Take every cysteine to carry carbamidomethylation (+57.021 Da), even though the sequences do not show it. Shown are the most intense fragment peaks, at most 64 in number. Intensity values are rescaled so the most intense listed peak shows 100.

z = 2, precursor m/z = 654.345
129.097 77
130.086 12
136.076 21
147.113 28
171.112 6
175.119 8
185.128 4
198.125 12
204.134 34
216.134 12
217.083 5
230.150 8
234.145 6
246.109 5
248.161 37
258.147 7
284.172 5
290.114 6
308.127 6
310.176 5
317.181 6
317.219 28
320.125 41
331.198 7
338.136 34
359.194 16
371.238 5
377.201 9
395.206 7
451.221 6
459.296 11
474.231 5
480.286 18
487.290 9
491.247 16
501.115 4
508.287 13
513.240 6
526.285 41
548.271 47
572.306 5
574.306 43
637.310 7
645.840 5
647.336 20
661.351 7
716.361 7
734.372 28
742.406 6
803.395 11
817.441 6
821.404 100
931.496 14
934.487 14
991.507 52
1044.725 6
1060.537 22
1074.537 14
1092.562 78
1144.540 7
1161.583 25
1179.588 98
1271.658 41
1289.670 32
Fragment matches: 130.086 -> y1-NH3, 147.113 -> y1, 171.112 -> internal GI, 198.125 -> b2-H2O, 216.134 -> b2, 230.150 -> y2-H2O, 246.109 -> internal STG, 248.161 -> y2, 258.147 -> internal GIS, 317.181 -> b3, 359.194 -> y3-H2O, 377.201 -> y3, 459.296 -> a5, 487.290 -> b5, 491.247 -> y4, 548.271 -> y5, 645.840 -> p-NH3++, 647.336 -> y6, 661.351 -> b7, 716.361 -> y7-H2O, 734.372 -> y7, 742.406 -> b8-H2O, 803.395 -> y8-H2O, 817.441 -> b9, 821.404 -> y8, 931.496 -> b10, 934.487 -> y9, 991.507 -> y10, 1060.537 -> b11, 1074.537 -> y11-H2O, 1092.562 -> y11, 1144.540 -> b12-NH3, 1161.583 -> b12, 1179.588 -> y12
Peptide candidates:
1) KSTGISSVGNETK, 0.99
PTMs: none; Elemental formula: C53H94N16O22; Matched intensity: 59%; Backbone bonds with an ion: 12 of 12; Measured neutral mass: 1306.675 Da; Cleavage: one end was not made by the enzyme; Order not shown by the fragments: none

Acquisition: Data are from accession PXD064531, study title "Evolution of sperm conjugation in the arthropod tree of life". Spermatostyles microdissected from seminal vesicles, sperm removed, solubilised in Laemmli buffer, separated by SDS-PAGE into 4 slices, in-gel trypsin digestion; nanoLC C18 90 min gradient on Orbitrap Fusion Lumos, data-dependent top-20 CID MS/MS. Sample conditions: organism: Cuerna striata; material: spermatostyles (pooled from several males); extract: SDS-PAGE gel slice, in-gel tryptic digest; fraction: gel slice 2. The sample was digested using trypsin. Mass spectrometer: Orbitrap Fusion Lumos.